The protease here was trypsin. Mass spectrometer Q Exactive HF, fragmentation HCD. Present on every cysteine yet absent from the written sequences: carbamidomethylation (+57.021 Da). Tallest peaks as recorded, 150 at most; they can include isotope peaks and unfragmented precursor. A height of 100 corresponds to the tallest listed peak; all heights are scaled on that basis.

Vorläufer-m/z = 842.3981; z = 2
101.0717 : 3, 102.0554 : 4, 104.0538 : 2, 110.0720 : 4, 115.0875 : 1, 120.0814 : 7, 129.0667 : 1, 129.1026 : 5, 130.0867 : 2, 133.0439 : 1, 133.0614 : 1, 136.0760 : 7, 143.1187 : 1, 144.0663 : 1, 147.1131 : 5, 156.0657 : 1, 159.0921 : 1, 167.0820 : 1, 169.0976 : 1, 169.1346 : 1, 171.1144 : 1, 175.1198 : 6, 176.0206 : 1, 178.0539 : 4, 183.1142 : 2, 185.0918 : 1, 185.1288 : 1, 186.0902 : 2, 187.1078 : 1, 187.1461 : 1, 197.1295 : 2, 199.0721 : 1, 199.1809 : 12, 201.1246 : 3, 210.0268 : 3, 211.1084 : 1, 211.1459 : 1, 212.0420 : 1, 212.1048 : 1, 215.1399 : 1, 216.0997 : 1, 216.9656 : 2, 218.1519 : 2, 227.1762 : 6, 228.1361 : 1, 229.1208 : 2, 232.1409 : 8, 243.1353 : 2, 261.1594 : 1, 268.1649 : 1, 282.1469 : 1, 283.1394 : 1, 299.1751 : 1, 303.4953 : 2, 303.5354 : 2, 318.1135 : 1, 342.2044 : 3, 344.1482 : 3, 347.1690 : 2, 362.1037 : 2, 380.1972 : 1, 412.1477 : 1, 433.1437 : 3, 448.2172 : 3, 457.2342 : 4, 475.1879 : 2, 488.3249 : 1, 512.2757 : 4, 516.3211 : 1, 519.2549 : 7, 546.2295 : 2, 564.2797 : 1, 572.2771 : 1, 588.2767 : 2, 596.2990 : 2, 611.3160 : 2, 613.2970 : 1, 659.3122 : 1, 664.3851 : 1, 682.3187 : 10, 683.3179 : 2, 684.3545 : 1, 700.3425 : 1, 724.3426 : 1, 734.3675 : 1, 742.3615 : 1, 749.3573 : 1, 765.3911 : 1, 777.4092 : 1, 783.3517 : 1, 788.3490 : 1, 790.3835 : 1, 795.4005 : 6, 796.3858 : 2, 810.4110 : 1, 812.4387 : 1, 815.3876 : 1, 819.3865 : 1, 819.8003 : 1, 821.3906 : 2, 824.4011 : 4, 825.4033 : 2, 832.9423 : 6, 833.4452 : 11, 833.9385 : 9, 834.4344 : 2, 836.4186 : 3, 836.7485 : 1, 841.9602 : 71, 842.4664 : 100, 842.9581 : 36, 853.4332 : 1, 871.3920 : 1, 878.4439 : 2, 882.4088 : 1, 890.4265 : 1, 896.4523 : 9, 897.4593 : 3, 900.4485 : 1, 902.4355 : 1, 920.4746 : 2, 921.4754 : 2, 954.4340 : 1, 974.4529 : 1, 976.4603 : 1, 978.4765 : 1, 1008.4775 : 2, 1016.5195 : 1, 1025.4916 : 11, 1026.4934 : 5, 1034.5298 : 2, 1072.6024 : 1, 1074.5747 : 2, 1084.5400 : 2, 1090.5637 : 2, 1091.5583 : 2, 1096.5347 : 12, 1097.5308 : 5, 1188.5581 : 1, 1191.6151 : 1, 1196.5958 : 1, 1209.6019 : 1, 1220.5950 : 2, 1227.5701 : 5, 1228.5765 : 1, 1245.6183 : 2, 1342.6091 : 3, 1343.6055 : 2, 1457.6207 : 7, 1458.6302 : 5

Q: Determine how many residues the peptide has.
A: Its length is 15 residues.

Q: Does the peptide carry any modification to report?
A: No modifications to list.

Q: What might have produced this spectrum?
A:
1. LLDDMAETLYATDGR 0.99

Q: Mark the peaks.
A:
- 102.0554: imm(E)
- 104.0538: imm(M)
- 136.0760: imm(Y)
- 175.1198: y(1)
- 187.1461: int. TL-CO
- 197.1295: int. TL-H2O
- 199.1809: a(2)
- 201.1246: int. LD-CO
- 215.1399: int. TL
- 227.1762: b(2)
- 229.1208: int. LD
- 232.1409: y(2)
- 318.1135: int. DMA
- 342.2044: b(3)
- 344.1482: int. LDD
- 347.1690: y(3)
- 362.1037: int. DDM
- 433.1437: int. DDMA
- 448.2172: y(4)
- 457.2342: b(4)
- 475.1879: int. LDDM
- 519.2549: y(5)
- 588.2767: b(5)
- 659.3122: b(6)
- 682.3187: y(6)
- 683.3179: y(6) iso1
- 788.3490: b(7)
- 795.4005: y(7)
- 871.3920: b(8)-H2O
- 878.4439: y(8)-H2O
- 896.4523: y(8)
- 897.4593: y(8) iso1
- 1008.4775: y(9)-NH3
- 1025.4916: y(9)
- 1026.4934: y(9) iso1
- 1096.5347: y(10)
- 1097.5308: y(10) iso1
- 1227.5701: y(11)
- 1228.5765: y(11) iso1
- 1342.6091: y(12)
- 1343.6055: y(12) iso1
- 1457.6207: y(13)
- 1458.6302: y(13) iso1

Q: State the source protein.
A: Peptide deformylase (def, A0ABT6TLH8, Cohnella hashimotonis), residues 31 to 45.